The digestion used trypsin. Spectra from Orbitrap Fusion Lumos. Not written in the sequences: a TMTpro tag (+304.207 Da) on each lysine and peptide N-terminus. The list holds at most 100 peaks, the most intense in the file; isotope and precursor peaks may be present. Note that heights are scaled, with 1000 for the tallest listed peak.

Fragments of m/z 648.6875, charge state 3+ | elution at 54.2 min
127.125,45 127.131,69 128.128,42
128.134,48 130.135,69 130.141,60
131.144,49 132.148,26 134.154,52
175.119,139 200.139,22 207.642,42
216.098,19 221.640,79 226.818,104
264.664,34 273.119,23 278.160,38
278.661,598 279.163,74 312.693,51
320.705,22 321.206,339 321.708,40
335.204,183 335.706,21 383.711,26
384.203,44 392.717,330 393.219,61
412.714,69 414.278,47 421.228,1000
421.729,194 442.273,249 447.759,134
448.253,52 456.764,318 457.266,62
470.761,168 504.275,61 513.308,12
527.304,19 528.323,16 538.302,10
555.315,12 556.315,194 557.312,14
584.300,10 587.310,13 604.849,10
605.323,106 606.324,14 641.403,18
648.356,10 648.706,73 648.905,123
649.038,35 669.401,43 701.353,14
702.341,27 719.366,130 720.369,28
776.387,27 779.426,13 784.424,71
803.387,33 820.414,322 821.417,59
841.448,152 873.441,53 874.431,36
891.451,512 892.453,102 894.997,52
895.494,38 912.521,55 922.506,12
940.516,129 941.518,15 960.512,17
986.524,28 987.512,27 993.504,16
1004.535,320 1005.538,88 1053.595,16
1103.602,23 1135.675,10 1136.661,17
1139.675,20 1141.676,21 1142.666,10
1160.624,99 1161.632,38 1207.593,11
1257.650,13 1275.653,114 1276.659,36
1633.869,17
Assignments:
175.12: y1
504.28: y4
605.32: y5
719.37: y6
820.41: y7
891.45: y8
1004.54: y9
1103.60: y10
1160.62: y11
1275.65: y12
442.27: b1
221.64: b1^2
556.32: b2
278.66: b2^2
669.40: b3
335.20: b3^2
784.42: b4
392.72: b4^2
841.45: b5
421.23: b5^2
940.52: b6
470.76: b6^2
1053.60: b7
527.30: b7^2
273.12: y2-NH3
587.31: y5-H2O
701.35: y6-H2O
702.34: y6-NH3
803.39: y7-NH3
873.44: y8-H2O
874.43: y8-NH3
986.52: y9-H2O
987.51: y9-NH3
1257.65: y12-H2O
538.30: b2-H2O
383.71: b4-H2O^2
384.20: b4-NH3^2
412.71: b5-NH3^2
922.51: b6-H2O
414.28: a1
528.32: a2
641.40: a3
912.52: a6
216.10: internal TN
127.13: tag reporter
127.13: tag reporter
128.13: tag reporter
128.13: tag reporter
130.14: tag reporter
130.14: tag reporter
131.14: tag reporter
132.15: tag reporter
134.15: tag reporter
279.16: b2^2 13C
335.71: b3^2 13C
393.22: b4^2 13C
421.73: b5^2 13C
606.32: y5 13C
720.37: y6 13C
821.42: y7 13C
892.45: y8 13C
941.52: b6 13C
1005.54: y9 13C
1161.63: y11 13C
1276.66: y12 13C
Likeliest peptide: HNIDGVIATNTTLDR
Match probability: 99%
Runners-up: -
Modifications: only the fixed ones | Theoretical neutral mass: 1943.0397 Da | Precursor mass error: +0.5 ppm | Bond coverage: 12 of 14 | Precursor neutral mass: 1943.041 Da | Order not fixed by the main ion series: T12-D14